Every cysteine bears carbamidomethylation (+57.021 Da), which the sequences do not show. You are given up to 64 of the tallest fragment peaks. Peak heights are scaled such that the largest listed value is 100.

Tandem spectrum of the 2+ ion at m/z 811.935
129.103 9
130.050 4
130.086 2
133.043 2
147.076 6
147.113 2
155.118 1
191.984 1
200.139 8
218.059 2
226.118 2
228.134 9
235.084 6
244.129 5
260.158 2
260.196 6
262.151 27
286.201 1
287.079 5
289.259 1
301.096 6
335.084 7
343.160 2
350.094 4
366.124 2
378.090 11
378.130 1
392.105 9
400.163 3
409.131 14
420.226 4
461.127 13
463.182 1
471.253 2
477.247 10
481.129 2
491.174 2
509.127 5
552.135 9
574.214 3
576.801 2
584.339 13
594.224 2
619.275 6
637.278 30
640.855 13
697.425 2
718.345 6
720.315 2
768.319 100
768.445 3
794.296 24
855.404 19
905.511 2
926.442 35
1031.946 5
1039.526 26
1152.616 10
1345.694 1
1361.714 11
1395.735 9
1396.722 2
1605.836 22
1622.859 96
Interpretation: NLDKLIAHVNQDSR
ID confidence: near certain, 99%
Backbone bonds with an ion: 9 of 13; From protein: Alpha-mannosidase (NEMVEDRAFT_v1g244860, A7SFA1); Position in protein: 309-322; Residues the ladder does not order: N1-L2, N10-D12, S13-R14
Peak annotations: 262.151 (y2) | 619.275 (y5) | 718.345 (y6) | 855.404 (y7) | 926.442 (y8) | 1039.526 (y9) | 1152.616 (y10) | 576.801 (y10^2+) | 640.855 (y11^2+) | 1395.735 (y12) | 228.134 (b2) | 343.160 (b3) | 471.253 (b4) | 584.339 (b5) | 697.425 (b6) | 905.511 (b8) | 1361.714 (b12) | 200.139 (a2) | 1622.859 (precursor)

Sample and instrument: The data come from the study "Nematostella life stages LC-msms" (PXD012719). Sample origin: Nematostella vectensis. Proteolysis: trypsin. The instrument used was Q Exactive. Where isotope peaks gave a fragment's charge, it was converted to its singly charged m/z.